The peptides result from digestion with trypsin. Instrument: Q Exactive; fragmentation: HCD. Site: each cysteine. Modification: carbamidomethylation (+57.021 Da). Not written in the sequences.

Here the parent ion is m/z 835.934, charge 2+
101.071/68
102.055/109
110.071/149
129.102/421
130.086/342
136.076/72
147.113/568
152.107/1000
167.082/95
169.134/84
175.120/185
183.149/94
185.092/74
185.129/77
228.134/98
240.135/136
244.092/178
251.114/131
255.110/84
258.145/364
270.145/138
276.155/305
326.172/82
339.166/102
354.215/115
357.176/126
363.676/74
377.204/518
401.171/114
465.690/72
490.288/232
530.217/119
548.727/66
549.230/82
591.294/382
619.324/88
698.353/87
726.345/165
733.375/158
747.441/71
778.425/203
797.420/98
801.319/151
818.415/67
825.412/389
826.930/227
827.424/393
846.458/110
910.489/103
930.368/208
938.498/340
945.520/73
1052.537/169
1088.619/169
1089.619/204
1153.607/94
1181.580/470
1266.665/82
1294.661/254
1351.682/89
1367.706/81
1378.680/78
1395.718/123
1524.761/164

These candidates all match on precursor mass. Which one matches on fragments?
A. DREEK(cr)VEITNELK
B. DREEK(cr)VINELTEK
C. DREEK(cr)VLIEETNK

The answer is B.

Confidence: very high
Annotated peaks:
| m/z | ion |
|---|---|
| 102.055 | E immonium |
| 129.102 | y1-H2O |
| 130.086 | y1-NH3 |
| 147.113 | y1 |
| 228.134 | internal IN |
| 244.092 | internal NE |
| 255.110 | b2-NH3 |
| 258.145 | y2-H2O |
| 276.155 | y2 |
| 326.172 | internal EK(cr) |
| 339.166 | internal INE-H2O |
| 357.176 | internal INE |
| 377.204 | y3 |
| 401.171 | b3 |
| 490.288 | y4 |
| 530.217 | b4 |
| 591.294 | b9 2+ |
| 619.324 | y5 |
| 698.353 | b11 2+ |
| 726.345 | b5 |
| 733.375 | y6 |
| 778.425 | y12 2+ |
| 797.420 | a6 |
| 825.412 | b6 |
| 826.930 | p-H2O 2+ |
| 827.424 | p-NH3 2+ |
| 846.458 | y7 |
| 938.498 | b7 |
| 945.520 | y8 |
| 1052.537 | b8 |
| 1181.580 | b9 |
| 1266.665 | a10 |
| 1294.661 | b10 |
| 1378.680 | b11-NH3 |
| 1395.718 | b11 |
| 1524.761 | b12 |